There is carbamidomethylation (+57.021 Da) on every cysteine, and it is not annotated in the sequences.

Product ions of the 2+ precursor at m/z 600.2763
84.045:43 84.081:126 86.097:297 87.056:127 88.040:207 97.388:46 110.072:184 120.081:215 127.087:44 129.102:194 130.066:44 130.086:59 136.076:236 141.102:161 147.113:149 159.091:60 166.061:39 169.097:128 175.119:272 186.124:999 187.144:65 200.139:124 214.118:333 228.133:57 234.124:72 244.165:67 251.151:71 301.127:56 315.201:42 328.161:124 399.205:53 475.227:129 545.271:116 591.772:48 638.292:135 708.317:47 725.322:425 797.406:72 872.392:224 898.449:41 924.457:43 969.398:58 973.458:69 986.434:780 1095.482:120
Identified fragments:
87.056 a1+
88.040 imm. D
120.081 imm. F
136.076 imm. Y
175.119 y1+
186.124 a2+
214.118 b2+
328.161 b3+
475.227 b4+
638.292 y5+
725.322 b6+
872.392 y7+
969.398 y8-NH3+
986.434 y8+
Candidate: NVNFSYNADR (99%)
Mods: none | Formula: C51H74N16O18 | Precursor error: +1.1 ppm | Explained intensity: 61% | Protein match: ATP-binding cassette sub-family B member 6 (NEZAVI_LOCUS8648, A0A9P0HBB7) | Position in protein: 583-592 | Protein's organism: Nezara viridula | Precursor neutral mass: 1198.538 Da | Residues the ladder does not order: N1-V2, N7-D9

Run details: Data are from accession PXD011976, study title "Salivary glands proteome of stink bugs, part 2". Source organism: Nezara viridula. Protein cleavage by trypsin. Instrument: Q Exactive Plus.